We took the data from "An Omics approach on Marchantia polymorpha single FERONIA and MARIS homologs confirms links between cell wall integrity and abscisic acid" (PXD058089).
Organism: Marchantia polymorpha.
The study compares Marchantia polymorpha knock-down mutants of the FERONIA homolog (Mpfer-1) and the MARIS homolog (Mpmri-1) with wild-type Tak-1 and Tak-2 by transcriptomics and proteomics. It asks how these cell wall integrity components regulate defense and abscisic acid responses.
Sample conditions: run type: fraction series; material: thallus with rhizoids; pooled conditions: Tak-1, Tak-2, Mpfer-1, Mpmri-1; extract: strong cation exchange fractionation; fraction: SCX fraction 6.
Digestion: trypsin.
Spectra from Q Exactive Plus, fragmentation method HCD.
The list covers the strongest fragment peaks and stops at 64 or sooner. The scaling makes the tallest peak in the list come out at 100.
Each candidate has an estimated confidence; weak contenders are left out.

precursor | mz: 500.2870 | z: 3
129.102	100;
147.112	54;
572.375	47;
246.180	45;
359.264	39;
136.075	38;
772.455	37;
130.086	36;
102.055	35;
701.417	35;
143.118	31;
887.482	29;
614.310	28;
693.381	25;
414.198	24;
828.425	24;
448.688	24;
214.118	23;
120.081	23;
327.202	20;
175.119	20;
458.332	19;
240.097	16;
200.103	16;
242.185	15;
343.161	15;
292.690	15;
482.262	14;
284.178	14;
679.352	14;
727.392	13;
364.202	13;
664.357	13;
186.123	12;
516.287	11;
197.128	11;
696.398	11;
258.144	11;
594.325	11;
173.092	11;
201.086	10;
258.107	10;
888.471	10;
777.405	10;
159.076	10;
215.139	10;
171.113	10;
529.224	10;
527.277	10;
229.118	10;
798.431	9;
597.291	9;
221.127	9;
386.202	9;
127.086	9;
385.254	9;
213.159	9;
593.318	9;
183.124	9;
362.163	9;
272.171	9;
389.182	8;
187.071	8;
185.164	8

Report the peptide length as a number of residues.
Residue count: 13.

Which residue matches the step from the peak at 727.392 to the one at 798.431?
Subtraction gives 71.039, which matches the residue mass of alanine (A) (71.037).

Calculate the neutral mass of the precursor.
It is 1497.839 Da, since (m/z − 1.00728) × 3 gives that value.

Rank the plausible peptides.
IKEQLDAENVIVK (confidence 0.99)

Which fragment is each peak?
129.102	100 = y1-18;
147.112	54 = y1;
572.375	47 = y5;
246.180	45 = y2;
359.264	39 = y3;
136.075	38 = none;
772.455	37 = y7;
130.086	36 = y1-17;
102.055	35 = E immonium;
701.417	35 = y6;
143.118	31 = none;
887.482	29 = y8;
614.310	28 = none;
693.381	25 = y12(2+);
414.198	24 = internal-AENV;
828.425	24 = none;
448.688	24 = none;
214.118	23 = none;
120.081	23 = none;
327.202	20 = internal-NVI;
175.119	20 = none;
458.332	19 = y4;
240.097	16 = none;
200.103	16 = none;
242.185	15 = b2;
343.161	15 = internal-ENV;
292.690	15 = none;
482.262	14 = b4-17;
284.178	14 = none;
679.352	14 = none;
727.392	13 = b6;
364.202	13 = b6(2+);
664.357	13 = none;
186.123	12 = none;
516.287	11 = none;
197.128	11 = none;
696.398	11 = none;
258.144	11 = none;
594.325	11 = none;
173.092	11 = none;
201.086	10 = none;
258.107	10 = none;
888.471	10 = none;
777.405	10 = none;
159.076	10 = none;
215.139	10 = none;
171.113	10 = none;
529.224	10 = none;
527.277	10 = none;
229.118	10 = none;
798.431	9 = b7;
597.291	9 = none;
221.127	9 = none;
386.202	9 = internal-KEQ;
127.086	9 = none;
385.254	9 = none;
213.159	9 = none;
593.318	9 = none;
183.124	9 = none;
362.163	9 = none;
272.171	9 = none;
389.182	8 = none;
187.071	8 = none;
185.164	8 = none

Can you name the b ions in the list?
b2, b6 and b7.

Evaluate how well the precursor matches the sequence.
The calculated value is m/z 500.2874, and the resulting error is -0.7 ppm.

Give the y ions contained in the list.
y1, y2, y3, y4, y5, y6, y7, y8 and y12.

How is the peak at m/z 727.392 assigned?
The identity of the m/z 727.392 peak is b6: the first 6 residues (IKEQLD), charge 1+.